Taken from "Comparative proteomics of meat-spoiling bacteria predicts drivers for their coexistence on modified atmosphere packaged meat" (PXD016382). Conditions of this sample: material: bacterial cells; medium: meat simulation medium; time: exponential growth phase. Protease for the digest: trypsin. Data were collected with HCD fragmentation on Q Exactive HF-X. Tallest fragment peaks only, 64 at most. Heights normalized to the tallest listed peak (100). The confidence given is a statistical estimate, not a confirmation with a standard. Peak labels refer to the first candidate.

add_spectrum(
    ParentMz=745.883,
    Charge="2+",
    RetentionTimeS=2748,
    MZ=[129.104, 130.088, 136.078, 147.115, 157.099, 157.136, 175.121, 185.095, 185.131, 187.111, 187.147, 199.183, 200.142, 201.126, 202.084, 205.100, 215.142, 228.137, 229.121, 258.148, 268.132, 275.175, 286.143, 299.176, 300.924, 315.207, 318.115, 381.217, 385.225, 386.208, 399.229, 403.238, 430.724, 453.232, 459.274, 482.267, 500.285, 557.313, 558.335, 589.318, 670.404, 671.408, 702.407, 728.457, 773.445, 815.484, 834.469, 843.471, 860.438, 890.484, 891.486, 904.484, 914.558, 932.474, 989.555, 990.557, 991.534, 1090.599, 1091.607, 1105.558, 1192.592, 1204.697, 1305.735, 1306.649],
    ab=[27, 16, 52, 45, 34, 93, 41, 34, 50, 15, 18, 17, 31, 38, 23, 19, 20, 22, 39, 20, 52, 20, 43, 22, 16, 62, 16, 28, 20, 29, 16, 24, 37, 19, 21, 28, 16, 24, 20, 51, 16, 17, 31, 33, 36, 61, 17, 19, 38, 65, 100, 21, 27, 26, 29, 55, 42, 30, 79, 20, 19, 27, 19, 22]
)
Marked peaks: 147.115 y(1) +K, 275.175 y(2) +Q, 403.238 y(3) +Q, 589.318 y(4) +W, 702.407 y(5) +L, 773.445 y(6) +A, 904.484 y(7) +M, 1105.558 y(9) +NS, 1192.592 y(10) +S, 1306.649 y(11) +N, 185.131 b(2) +AI, 299.176 b(3) +N, 386.208 b(4) +S, 129.104 y(1)-H2O, 130.088 y(1)-NH3, 258.148 y(2)-NH3, 385.225 y(3)-H2O, 157.136 a(2)
Hits: {"AINSNSMALWQQK": "99%"}
Modified residues: none
Protein: Lysophospholipase (C122C_1795, A0A9Q3XTM3)
Protein positions: 89-101
Observed mass: 1489.751 Da
Looks chimeric with: SPTLTVGYLNQPAK (2+, m/z 744.92): 185.095 b(2), 286.143 b(3), 315.207 y(3), 399.229 b(4), 557.313 y(5), 890.484 y(8), 989.555 y(9), 1090.599 y(10)